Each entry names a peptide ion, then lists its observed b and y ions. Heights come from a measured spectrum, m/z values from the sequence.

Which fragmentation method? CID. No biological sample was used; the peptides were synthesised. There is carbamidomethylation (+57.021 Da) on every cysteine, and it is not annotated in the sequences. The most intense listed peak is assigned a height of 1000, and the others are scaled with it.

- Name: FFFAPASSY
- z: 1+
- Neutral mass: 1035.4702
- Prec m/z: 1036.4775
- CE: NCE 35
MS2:
[524.235 1000] y5
[855.404 234] b8
[595.272 205] y6
[768.372 182] b7
[681.340 151] b6
[742.341 104] y7
[513.250 31] b4
[610.302 28] b5
[356.145 24] y3
[442.213 19] b3
[889.409 8] y8
[427.182 5] y4
[295.144 4] b2

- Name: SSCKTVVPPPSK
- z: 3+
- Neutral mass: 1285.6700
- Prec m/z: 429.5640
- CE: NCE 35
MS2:
[525.303 1000] y5
[381.694 606] b7++
[263.155 544] y5++
[663.313 196] b6
[762.381 172] b7
[312.689 97] y6++
[332.160 84] b6++
[556.810 70] y10++
[624.372 67] y6
[527.273 46] b10++
[331.198 17] y3
[412.747 15] y8++
[564.245 14] b5
[175.071 12] b2
[570.790 10] b11++
[463.197 10] b4
[282.626 7] b5++
[600.326 7] y11++
[335.102 7] b3
[147.113 6] y1
[476.795 6] y9++
[362.224 5] y7++
[234.145 4] y2
[214.629 4] y4++
[723.440 2] y7
[166.102 1] y3++
[232.102 1] b4++
[428.250 1] y4
[430.221 1] b8++
[824.488 1] y8
[952.583 1] y9

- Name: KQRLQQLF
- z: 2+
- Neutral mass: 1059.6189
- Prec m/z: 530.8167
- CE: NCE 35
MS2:
[448.277 1000] b7++
[932.531 216] y7
[654.405 210] b5
[391.735 148] b6++
[782.463 116] b6
[804.473 87] y6
[279.170 49] y2
[327.706 47] b5++
[413.262 46] b3
[166.086 30] y1
[895.547 26] b7
[526.346 24] b4
[407.229 17] y3
[466.769 16] y7++
[257.161 14] b2
[648.372 10] y5
[263.677 4] b4++
[535.287 1] y4

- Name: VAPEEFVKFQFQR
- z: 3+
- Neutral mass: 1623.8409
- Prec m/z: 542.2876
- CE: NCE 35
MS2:
[727.875 1000] y11++
[171.113 37] b2
[524.279 18] b9++
[614.827 15] y9++
[450.246 7] y3
[679.349 7] y10++
[526.251 7] b5
[725.373 7] y5
[550.306 6] y8++
[772.388 6] b7
[427.238 6] y6++
[363.190 4] y5++
[673.319 4] b6
[588.308 4] b10++
[578.305 4] y4
[225.627 3] y3++
[397.208 3] b4
[175.119 2] y1
[661.843 2] b11++
[900.483 2] b8
[303.178 2] y2
[268.166 1] b3
[853.468 1] y6
[1047.551 1] b9

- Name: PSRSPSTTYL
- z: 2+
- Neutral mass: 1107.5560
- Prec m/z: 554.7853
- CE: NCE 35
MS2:
[489.238 1000] b9++
[814.405 566] b8
[295.165 357] y2
[407.706 316] b8++
[713.358 196] b7
[462.743 195] y8++
[977.469 118] b9
[612.310 97] b6
[428.225 91] b4
[341.193 80] b3
[357.182 79] b7++
[681.345 65] y6
[396.213 50] y3
[497.261 32] y4
[1011.511 30] y9
[768.377 27] y7
[306.659 25] b6++
[525.278 25] b5
[924.479 22] y8
[185.092 20] b2
[584.293 7] y5
[506.259 4] y9++
[263.143 3] b5++